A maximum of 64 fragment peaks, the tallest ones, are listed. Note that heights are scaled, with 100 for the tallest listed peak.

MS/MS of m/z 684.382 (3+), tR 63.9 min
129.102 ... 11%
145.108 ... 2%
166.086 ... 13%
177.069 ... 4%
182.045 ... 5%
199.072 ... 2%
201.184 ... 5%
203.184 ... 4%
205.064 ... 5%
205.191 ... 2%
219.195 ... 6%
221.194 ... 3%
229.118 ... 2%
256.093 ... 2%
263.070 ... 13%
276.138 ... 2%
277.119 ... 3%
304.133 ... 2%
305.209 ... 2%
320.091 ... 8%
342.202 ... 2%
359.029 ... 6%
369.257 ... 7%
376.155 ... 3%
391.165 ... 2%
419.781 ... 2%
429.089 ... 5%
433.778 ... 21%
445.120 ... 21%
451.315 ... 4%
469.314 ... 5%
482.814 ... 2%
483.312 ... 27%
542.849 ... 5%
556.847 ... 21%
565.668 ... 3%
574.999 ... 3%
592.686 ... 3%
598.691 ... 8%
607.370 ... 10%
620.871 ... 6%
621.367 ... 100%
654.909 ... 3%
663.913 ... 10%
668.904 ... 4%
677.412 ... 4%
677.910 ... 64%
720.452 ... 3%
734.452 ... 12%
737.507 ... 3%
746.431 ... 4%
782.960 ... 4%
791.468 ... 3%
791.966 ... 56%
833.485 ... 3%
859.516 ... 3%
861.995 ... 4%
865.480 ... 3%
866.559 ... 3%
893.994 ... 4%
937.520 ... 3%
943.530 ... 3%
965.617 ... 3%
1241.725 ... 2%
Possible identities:
- (itraq8)-K(itraq8)EVFELLDM(ox)GVF (99%)
Elemental formula: C81[13C]14H151N19[15N]2O26S; Monoisotopic mass: 2050.1270 Da; Backbone bonds with an ion: 11 of 11; Precursor neutral mass: 2050.124 Da; Specificity: one end was not made by the enzyme; Residues whose order the peaks leave open: none
Fragment assignments:
166.086 → y1
177.069 → internal M(ox)G-CO
205.064 → internal M(ox)G
229.118 → internal EV
263.070 → internal DM(ox)
277.119 → internal FE
304.133 → internal M(ox)GV
305.209 → whole tag
320.091 → internal DM(ox)G
342.202 → internal LLD
369.257 → b1^2
376.155 → internal LDM(ox)
433.778 → b2^2
483.312 → b3^2
556.847 → b4^2
621.367 → b5^2
668.904 → b6-H2O^2
677.910 → b6^2
734.452 → b7^2
737.507 → b1
782.960 → b8-H2O^2
791.966 → b8^2
865.480 → b9^2
866.559 → b2
893.994 → b10^2
943.530 → b11^2
965.617 → b3
1241.725 → b5

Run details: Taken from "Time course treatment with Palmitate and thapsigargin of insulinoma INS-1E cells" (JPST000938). Species sampled: Rattus rattus. Proteolysis was carried out with trypsin. Fragmentation was carried out by HCD, with LTQ Orbitrap Velos as the instrument.